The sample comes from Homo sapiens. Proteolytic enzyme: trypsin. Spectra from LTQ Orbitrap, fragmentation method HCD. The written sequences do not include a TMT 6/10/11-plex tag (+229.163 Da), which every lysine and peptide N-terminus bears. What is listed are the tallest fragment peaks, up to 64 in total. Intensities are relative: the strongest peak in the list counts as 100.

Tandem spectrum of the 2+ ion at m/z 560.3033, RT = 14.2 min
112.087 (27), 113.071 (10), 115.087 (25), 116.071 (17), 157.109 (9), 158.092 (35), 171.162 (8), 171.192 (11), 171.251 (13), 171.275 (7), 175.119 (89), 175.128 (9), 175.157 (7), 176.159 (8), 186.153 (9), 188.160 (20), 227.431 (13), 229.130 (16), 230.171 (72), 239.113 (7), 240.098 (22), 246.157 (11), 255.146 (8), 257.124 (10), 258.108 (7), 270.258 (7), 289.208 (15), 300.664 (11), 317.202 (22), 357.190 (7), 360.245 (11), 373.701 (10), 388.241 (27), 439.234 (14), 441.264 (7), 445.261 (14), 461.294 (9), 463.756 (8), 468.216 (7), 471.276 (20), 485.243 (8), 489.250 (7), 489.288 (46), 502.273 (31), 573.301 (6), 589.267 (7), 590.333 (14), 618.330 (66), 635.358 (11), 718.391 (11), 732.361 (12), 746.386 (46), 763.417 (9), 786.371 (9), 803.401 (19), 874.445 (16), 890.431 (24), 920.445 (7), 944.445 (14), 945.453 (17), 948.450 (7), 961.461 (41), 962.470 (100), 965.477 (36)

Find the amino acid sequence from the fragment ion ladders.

The uncharged mass of the precursor at m/z 560.3033 (2+) is 1118.592 Da.

y fragments, read from the C-terminus, starting with one water and one proton (19.018):
y1 175.119: +156.101 = R
y2 246.157: +71.038 = A
y4 502.273: +256.116 = tentatively Q + Q
y6 732.361: +230.088 = a gap (could be E + T, in either order)
y7 803.401: +71.040 = A
Intact peptide (MH+) less the final y ion: 316.20 = S with the terminal +229.16

b-ion ladder, read starting at the N-terminus, from a single proton (1.007):
b1 317.202: +316.195 = S with the terminal +229.16
b2 388.241: +71.039 = A
b3 489.288: +101.047 = T
b4 618.330: +129.042 = E
b5 746.386: +128.056 = Q
b6 874.445: +128.059 = Q
From the last b ion up to MH+ less water: 227.14 = a gap (could be A + R, or L/I + N, or Q + V, in either order)

SATEQQAR matches; calculated mass 1118.588 Da.

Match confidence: confident, 99%
Peak annotations: {"imm. R-NH3": 112.09, "y(1)-H2O+": 157.11, "y(1)-NH3+": 158.09, "y(1)+": 175.12, "y(2)-NH3+": 229.13, "tag ion": 230.17, "internal EQ-H2O": 240.10, "y(2)+": 246.16, "internal QQ": 257.12, "internal EQ": 258.11, "a(1)+": 289.21, "b(1)+": 317.20, "y(3)-NH3+": 357.19, "a(2)+": 360.25, "b(2)+": 388.24, "a(3)+": 461.29, "b(3)-H2O+": 471.28, "y(4)-NH3+": 485.24, "b(3)+": 489.29, "y(4)+": 502.27, "a(4)+": 590.33, "b(4)+": 618.33, "a(5)+": 718.39, "y(6)+": 732.36, "b(5)+": 746.39, "y(7)-NH3+": 786.37, "y(7)+": 803.40, "b(6)+": 874.45}